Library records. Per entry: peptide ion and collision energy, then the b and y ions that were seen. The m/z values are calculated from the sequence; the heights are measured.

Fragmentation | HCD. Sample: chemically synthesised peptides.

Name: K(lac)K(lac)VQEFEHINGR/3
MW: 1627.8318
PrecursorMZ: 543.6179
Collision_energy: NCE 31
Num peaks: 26
175.12 21 y1
201.12 13 b2^2
232.14 13 y2
298.67 34 y5^2
314.69 8 b4^2
346.18 29 y3
363.19 10 y6^2
379.21 2 b5^2
401.24 40 b2
436.72 12 y7^2
459.27 45 y4
500.31 20 b3
501.24 15 y8^2
565.27 13 y9^2
585.79 4 b8^2
596.33 40 y5
614.81 100 y10^2
628.37 8 b4
714.87 30 y11^2
725.37 16 y6
757.41 14 b5
872.44 28 y7
1001.48 28 y8
1033.52 3 b7
1129.54 4 y9
1228.61 2 y10

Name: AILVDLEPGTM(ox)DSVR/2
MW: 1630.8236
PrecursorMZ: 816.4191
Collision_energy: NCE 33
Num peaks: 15
175.12 22 y1
185.13 93 b2
298.21 75 b3
361.22 22 y3
397.28 8 b4
439.71 5 y8^2
476.25 4 y4
512.31 18 b5
623.28 5 y5
625.39 4 b6
878.40 100 y8
1007.45 14 y9
1120.53 8 y10
1235.56 16 y11
1271.62 22 b12

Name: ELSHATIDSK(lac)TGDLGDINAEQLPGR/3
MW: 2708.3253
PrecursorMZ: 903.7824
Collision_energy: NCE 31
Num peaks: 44
165.10 1 y3^2
175.12 18 y1
232.14 7 y2
243.13 5 b2
329.19 100 y3
434.21 4 b8^2
442.28 24 y4
467.22 8 b4
499.27 2 y9^2
538.26 9 b5
570.34 25 y5
577.79 1 b10^2
628.31 4 b11^2
639.31 12 b6
641.84 1 y12^2
699.38 23 y6
714.34 8 b13^2
752.39 6 b7
770.42 24 y7
770.88 2 b14^2
778.39 1 y15^2
867.42 21 b8
884.46 39 y8
913.44 1 b17^2
954.45 18 b9
970.47 1 b18^2
997.54 28 y9
1005.98 4 b19^2
1070.51 3 b20^2
1112.57 13 y10
1134.53 2 b21^2
1154.57 12 b10
1169.59 43 y11
1191.08 3 b22^2
1255.62 2 b11
1282.68 5 y12
1290.65 1 y24^2
1397.70 5 y13
1427.66 6 b13
1454.72 4 y14
1540.75 7 b14
1555.77 3 y15
1597.77 1 b15
1712.80 1 b16

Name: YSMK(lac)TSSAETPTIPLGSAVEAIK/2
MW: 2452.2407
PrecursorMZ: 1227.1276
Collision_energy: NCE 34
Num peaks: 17
147.11 7 y1
251.10 4 b2
260.20 4 y2
331.23 5 y3
460.28 8 y4
559.34 10 y5
582.26 7 b4
630.38 5 y6
770.34 6 b6
774.44 17 y8
887.52 4 y9
984.57 100 y10
1097.66 6 y11
1295.76 50 y13
1396.80 11 y14
1525.85 7 y15
1770.95 5 y18

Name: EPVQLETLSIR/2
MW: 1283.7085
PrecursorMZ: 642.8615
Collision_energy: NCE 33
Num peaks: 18
175.12 19 y1
227.10 9 b2
288.20 7 y2
295.19 1 y5^2
326.17 4 b3
375.24 25 y3
416.25 6 y7^2
454.23 4 b4
480.28 2 y8^2
488.32 15 y4
567.31 2 b5
578.34 5 y10^2
589.37 51 y5
718.41 100 y6
831.49 99 y7
959.55 57 y8
1058.62 29 y9
1155.67 1 y10

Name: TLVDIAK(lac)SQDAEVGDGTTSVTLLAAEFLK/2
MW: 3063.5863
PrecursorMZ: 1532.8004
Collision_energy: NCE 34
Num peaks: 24
147.11 21 y1
215.14 100 b2
260.20 29 y2
314.21 24 b3
407.27 30 y3
429.23 97 b4
536.31 37 y4
542.32 30 b5
607.34 61 y5
613.36 29 b6
678.38 94 y6
791.47 61 y7
813.47 29 b7
904.55 43 y8
1005.60 64 y9
1126.57 10 y22^2
1191.70 33 y11
1292.75 15 y12
1450.82 50 y14
1565.84 12 y15
1622.86 85 y16
1721.93 19 y17
1850.97 11 y18
1922.01 16 y19

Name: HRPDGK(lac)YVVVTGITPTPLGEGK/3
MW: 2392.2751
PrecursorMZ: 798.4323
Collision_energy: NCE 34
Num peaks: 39
147.11 3 y1
204.13 7 y2
294.17 10 b2
300.67 2 y6^2
333.18 2 y3
351.20 1 y7^2
382.20 24 b6^2
390.20 15 y4
399.72 3 y8^2
463.73 71 b7^2
503.28 2 y5
506.25 13 b4
513.26 100 b8^2
562.80 64 b9^2
600.34 71 y6
612.33 16 b10^2
662.85 7 b11^2
691.36 11 b12^2
701.38 7 y7
734.42 5 y15^2
747.91 2 b13^2
763.38 15 b6
798.43 74 b14^2
798.44 74 y8
899.48 41 y9
926.45 26 b7
1012.57 7 y10
1025.52 31 b8
1069.59 33 y11
1124.58 29 b9
1170.64 31 y12
1223.65 12 b10
1269.70 14 y13
1324.70 1 b11
1368.77 6 y14
1381.72 9 b12
1467.84 2 y15
1494.81 1 b13
1595.85 2 b14

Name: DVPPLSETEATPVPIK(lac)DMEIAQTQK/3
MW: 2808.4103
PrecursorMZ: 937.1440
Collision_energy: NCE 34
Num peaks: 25
147.11 41 y1
215.10 19 b2
275.17 20 y2
312.16 21 b3
376.22 63 y3
409.21 9 b4
504.28 36 y4
575.31 86 y5
632.32 7 y10^2
688.40 47 y6
688.86 9 y11^2
737.38 71 y12^2
738.37 26 b7
817.44 37 y7
948.48 51 y8
968.46 9 b9
1039.49 23 b10
1063.51 87 y9
1140.54 34 b11
1237.59 8 b12
1263.62 94 y10
1336.66 7 b13
1376.71 22 y11
1473.76 100 y12
1669.88 12 y14